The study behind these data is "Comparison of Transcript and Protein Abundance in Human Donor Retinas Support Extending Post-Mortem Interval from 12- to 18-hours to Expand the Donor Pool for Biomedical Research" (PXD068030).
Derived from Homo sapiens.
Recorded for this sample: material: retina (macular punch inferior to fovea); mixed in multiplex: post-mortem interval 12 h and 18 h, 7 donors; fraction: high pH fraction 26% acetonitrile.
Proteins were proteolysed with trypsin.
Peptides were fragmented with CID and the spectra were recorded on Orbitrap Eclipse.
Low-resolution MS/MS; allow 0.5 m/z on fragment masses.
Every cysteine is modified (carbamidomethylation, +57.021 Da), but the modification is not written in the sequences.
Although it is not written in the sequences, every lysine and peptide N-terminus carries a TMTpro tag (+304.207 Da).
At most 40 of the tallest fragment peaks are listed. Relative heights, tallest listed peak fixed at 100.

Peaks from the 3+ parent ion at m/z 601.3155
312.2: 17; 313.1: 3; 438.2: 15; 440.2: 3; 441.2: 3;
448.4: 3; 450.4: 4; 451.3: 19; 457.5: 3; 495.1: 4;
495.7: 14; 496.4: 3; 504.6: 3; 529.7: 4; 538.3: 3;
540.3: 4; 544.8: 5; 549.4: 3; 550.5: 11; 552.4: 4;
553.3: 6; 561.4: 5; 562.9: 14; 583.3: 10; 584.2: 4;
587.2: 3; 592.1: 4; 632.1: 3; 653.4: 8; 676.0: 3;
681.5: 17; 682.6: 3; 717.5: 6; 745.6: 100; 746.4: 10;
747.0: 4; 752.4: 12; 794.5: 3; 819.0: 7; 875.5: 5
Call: M(+15.99)NDLTIIQTTQGF 55%
Neutral mass: 1800.925 Da
Peak assignments: b(2)-NH3 = 549.4; y(5) = 553.3; a(3) = 653.4; y(6) or b(3) = 681.5; b(12)++ = 819.0